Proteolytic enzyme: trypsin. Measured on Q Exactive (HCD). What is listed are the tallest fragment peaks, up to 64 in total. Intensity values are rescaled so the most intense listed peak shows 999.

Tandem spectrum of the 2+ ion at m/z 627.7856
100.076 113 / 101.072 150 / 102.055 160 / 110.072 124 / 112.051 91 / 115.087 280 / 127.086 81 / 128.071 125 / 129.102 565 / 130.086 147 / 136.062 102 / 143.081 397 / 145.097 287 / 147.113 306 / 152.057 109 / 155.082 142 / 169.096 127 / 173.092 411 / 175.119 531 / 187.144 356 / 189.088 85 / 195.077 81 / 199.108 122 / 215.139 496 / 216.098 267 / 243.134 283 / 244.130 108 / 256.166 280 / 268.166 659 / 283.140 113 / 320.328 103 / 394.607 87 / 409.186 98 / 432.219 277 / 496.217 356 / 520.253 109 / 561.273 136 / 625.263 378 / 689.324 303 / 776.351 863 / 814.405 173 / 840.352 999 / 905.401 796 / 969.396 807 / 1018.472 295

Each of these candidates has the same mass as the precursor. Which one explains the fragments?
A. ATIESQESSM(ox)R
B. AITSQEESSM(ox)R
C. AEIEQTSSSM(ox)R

Answer: A

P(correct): 99%
Assigned peaks: immonium Q = 101.072; immonium E = 102.055; a2 = 145.097; b2-H2O = 155.082; b2 = 173.092; y1 = 175.119; b3-H2O = 268.166; y3 = 409.186; y4-CH4SO = 432.219; y4 = 496.217; y5 = 625.263; y6-CH4SO = 689.324; y7-CH4SO = 776.351; y7 = 840.352; y8-CH4SO = 905.401; y8 = 969.396